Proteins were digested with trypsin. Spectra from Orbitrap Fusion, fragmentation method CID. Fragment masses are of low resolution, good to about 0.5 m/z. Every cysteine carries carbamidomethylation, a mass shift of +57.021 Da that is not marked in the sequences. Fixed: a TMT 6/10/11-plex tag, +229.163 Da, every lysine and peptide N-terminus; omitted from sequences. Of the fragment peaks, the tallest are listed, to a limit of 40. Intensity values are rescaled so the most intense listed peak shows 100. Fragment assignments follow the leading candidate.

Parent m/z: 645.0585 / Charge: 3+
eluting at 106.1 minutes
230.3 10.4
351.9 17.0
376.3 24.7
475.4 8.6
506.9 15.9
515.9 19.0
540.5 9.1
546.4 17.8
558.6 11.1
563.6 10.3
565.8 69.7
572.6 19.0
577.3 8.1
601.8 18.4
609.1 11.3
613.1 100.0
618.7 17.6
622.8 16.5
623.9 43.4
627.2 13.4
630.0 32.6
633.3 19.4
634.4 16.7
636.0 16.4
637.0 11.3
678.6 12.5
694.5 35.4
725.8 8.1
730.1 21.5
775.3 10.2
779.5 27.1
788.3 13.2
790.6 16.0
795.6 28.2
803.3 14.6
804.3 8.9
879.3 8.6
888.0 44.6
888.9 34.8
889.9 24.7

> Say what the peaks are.
* 351.9 = b2^2
* 376.3 = y1
* 475.4 = y2
* 506.9 = b5-18^2
* 515.9 = b5^2
* 546.4 = y3
* 563.6 = b6-18^2
* 572.6 = b6^2
* 694.5 = b8^2
* 730.1 = b9^2
* 779.5 = b10^2
* 790.6 = y5

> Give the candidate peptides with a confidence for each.
KDINTIEDAVK
Confidence: firm, 99%

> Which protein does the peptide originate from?
NAD-dependent protein deacetylase sirtuin-1 (SIRT1, Q96EB6), residues 238 to 248.

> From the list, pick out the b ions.
b2, b5, b6, b8, b9 and b10.

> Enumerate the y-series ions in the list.
y1, y2, y3 and y5.

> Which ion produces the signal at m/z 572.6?
m/z 572.6 is labelled b6^2, which refers to the first 6 residues (KDINTI), charge 2+.